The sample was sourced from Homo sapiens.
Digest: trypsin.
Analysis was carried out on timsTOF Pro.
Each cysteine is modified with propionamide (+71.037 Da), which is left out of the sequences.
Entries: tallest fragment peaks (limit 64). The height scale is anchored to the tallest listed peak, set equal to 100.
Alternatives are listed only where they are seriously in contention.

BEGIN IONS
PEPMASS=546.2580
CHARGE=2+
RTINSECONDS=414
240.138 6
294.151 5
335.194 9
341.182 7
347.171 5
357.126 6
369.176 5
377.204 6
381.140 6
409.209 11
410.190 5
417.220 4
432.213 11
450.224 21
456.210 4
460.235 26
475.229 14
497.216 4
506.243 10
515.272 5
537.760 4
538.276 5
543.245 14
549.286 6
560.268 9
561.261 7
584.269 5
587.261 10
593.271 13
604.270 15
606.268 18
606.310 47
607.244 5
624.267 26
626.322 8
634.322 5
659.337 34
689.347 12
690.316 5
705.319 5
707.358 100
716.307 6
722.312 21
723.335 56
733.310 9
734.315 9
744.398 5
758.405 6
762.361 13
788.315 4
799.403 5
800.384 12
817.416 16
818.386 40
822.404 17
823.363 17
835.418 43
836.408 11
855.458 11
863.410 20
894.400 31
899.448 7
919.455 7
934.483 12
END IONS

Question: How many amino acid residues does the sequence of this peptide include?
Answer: Residues: 10.

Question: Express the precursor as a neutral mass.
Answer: 1090.501 Da, which is the difference m/z − 1.00728 multiplied by 2.

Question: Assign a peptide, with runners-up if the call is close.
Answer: GDPVVQSDM[Oxidation]K
How sure: 99%

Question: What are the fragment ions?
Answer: 294.151 y2, 341.182 a4, 369.176 b4, 432.213 y4-CH4SO, 460.235 y8++, 560.268 y5-CH4SO, 607.244 y5-NH3, 624.267 y5, 659.337 y6-CH4SO, 705.319 y6-H2O, 723.335 y6, 758.405 y7-CH4SO, 822.404 y7, 855.458 y8-CH4SO, 919.455 y8

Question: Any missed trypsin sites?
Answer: The peptide contains none.

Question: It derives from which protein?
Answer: Heat shock 70 kDa protein 1A (HSPA1A, P0DMV8), residues 79 to 88.

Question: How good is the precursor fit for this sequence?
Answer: Calculated m/z 546.2555 implies an error of +4.6 ppm.

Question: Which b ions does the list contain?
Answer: b4.